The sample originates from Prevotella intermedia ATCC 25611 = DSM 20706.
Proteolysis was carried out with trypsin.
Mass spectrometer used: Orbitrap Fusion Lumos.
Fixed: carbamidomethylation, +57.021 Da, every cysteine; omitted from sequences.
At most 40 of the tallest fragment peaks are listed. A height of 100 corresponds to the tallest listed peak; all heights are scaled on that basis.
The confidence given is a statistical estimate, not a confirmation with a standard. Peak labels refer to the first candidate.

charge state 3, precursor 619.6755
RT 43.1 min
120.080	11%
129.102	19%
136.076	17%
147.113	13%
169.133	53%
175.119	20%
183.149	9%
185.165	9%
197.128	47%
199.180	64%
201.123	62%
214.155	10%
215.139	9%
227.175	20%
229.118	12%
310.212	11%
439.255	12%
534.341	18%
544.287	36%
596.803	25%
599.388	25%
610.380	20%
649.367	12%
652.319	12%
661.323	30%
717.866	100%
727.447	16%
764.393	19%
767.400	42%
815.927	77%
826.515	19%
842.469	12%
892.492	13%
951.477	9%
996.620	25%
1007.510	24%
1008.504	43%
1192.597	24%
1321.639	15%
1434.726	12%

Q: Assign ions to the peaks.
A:
m/z 175.12: y1
m/z 534.34: y4
m/z 649.37: y5
m/z 764.39: y6
m/z 892.49: y7
m/z 1007.51: y8
m/z 1192.60: y10
m/z 596.80: y10++
m/z 1321.64: y11
m/z 661.32: y11++
m/z 1434.73: y12
m/z 717.87: y12++
m/z 767.40: y13++
m/z 815.93: y14++
m/z 544.29: y14+++
m/z 227.18: b2
m/z 652.32: y11-H2O++
m/z 199.18: a2
m/z 169.13: int PV-CO
m/z 197.13: int PV
m/z 310.21: int IPV
m/z 439.26: int PVLE
m/z 120.08: imm F

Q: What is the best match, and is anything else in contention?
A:
1) IIPVLEGQDKDDFIVR (confident)
Likely co-fragmented peptide: QLGLVQPITLR (2+), giving y5 599.39, y6 727.45, y7 826.52, y9 996.62